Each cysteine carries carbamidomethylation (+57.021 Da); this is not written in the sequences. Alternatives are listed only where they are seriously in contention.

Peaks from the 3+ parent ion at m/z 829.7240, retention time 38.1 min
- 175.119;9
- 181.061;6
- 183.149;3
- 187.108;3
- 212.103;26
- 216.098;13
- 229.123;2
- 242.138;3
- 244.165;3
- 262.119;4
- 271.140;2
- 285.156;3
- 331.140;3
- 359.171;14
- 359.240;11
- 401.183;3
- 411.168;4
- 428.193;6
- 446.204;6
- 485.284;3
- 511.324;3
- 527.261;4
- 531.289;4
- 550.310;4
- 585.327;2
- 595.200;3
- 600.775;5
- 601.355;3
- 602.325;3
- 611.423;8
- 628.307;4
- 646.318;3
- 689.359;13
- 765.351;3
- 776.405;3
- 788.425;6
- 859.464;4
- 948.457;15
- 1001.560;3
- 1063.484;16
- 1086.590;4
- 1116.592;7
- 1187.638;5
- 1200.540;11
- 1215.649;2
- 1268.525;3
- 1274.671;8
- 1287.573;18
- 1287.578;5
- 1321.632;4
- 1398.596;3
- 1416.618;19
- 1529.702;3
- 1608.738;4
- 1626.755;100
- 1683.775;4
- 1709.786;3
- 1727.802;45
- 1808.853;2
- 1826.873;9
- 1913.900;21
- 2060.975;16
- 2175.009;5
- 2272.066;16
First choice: SQPNFSVTPIESHDCVSAGDALR
Posterior probability: 99%
PTMs: only the fixed ones
Formula: C104H163N31O38S
Calculated monoisotopic mass: 2486.1496 Da
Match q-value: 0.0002
Annotation: 175.119 y1 | 187.108 internal-SV | 212.103 internal-PN | 216.098 b2 | 229.123 y4-NH3²⁺ | 262.119 internal-NF | 285.156 a3 | 359.171 internal-PNF | 359.240 y3 | 446.204 internal-PNFS | 531.289 y5 | 600.775 y11²⁺ | 602.325 y6 | 646.318 internal-PNFSVT | 689.359 y7 | 765.351 y14²⁺ | 788.425 y8 | 948.457 y9 | 1063.484 y10 | 1200.540 y11 | 1287.573 y12 | 1398.596 y13-H2O | 1416.618 y13 | 1529.702 y14 | 1608.738 y15-H2O | 1626.755 y15 | 1709.786 y16-H2O | 1727.802 y16 | 1808.853 y17-H2O | 1826.873 y17 | 1913.900 y18 | 2060.975 y19 | 2175.009 y20 | 2272.066 y21

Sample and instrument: Conditions of this sample: organism: Physcomitrella patens. The peptides result from digestion with trypsin. What were the spectra measured on? Q Exactive.